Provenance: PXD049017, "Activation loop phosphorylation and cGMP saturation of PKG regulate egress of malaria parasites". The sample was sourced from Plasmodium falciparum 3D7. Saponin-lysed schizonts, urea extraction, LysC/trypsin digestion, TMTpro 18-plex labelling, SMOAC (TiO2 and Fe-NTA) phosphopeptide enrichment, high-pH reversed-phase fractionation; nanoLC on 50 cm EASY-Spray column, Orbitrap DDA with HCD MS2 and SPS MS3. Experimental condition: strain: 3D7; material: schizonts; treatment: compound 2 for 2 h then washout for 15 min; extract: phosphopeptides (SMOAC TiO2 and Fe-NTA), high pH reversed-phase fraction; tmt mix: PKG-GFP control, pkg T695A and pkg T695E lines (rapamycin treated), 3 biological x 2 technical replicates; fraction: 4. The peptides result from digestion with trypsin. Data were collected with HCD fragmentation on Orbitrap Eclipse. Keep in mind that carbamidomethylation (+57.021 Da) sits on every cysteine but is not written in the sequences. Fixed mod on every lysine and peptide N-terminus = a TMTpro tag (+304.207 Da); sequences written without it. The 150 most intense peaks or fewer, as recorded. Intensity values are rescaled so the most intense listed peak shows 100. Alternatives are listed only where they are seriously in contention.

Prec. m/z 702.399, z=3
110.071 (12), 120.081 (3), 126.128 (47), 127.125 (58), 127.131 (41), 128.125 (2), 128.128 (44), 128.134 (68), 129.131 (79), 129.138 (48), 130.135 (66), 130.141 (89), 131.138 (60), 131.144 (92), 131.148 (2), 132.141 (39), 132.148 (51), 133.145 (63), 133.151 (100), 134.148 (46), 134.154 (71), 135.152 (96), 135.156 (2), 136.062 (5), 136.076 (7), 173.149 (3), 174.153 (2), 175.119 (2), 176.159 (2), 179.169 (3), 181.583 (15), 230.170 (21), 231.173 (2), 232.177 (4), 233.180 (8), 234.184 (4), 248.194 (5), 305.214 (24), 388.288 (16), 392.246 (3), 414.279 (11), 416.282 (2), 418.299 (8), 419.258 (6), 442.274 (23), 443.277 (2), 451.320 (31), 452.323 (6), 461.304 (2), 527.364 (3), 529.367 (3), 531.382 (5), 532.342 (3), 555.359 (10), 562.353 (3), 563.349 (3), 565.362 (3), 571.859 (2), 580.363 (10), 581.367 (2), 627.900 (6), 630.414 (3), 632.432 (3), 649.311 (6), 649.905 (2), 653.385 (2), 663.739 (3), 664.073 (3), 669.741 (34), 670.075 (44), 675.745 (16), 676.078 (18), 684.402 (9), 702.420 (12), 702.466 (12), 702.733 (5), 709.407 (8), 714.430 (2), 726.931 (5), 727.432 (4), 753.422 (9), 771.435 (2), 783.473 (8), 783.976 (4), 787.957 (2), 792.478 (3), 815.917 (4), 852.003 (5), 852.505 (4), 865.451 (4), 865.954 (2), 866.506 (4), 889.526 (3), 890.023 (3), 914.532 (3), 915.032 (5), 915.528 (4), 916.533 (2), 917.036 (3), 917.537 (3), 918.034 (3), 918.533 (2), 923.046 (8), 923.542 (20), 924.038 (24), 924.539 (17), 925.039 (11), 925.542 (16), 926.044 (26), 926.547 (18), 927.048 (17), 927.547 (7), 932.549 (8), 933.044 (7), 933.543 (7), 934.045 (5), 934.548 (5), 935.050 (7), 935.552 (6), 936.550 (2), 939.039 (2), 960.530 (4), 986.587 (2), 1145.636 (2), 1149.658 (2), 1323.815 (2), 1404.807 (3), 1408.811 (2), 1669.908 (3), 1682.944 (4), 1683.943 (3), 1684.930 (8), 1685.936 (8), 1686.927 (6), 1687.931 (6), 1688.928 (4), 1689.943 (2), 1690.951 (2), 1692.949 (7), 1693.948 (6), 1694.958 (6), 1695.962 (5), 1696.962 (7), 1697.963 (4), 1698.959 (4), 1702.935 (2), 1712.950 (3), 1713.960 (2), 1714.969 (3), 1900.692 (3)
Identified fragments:
ion	m/z
reporter ion	133.151
reporter ion	135.152
reporter ion	131.144
reporter ion	130.141
reporter ion	129.131
reporter ion	134.154
reporter ion	128.134
reporter ion	130.135
reporter ion	133.145
reporter ion	131.138
reporter ion	127.125
reporter ion	132.148
reporter ion	129.138
reporter ion	126.128
reporter ion	134.148
precursor-H3PO4+++ iso1	670.075
reporter ion	128.128
reporter ion	127.131
reporter ion	132.141
precursor-H3PO4+++	669.741
y1	451.320
tag ion	305.214
b1	442.274
immonium H	110.071
a1	414.279
y2	580.363
b2	555.359
b3	684.402
b4-H3PO4	753.422
y3	709.407
y8-H3PO4++	783.473
y1 iso1	452.323
y5++	627.900
y7-H3PO4++	726.931
y8-H3PO4++ iso1	783.976
y7-H3PO4++ iso1	727.432
b5-H3PO4	866.506
y2-H2O	562.353
a2	527.364
b1 iso1	443.277
y6-H3PO4	1323.815
b6-H3PO4++	649.905
y2 iso1	581.367
reporter ion	128.125
b7-H3PO4++	714.430
reporter ion	135.156
reporter ion	131.148
Candidate: HLES(ph)LKEEK
ID confidence: 99%
Modified residues: phosphorylation on S4; Matched intensity: 70%; Backbone bonds with an ion: 7 of 8; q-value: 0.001; Source protein: Uncharacterized protein PF3D7_1120000 (PF11_0207, Q8IIG7); Protein positions: 752-760; Protein's organism: Plasmodium falciparum; Precursor neutral mass: 2104.175 Da; Residues the ladder does not order: L5-K6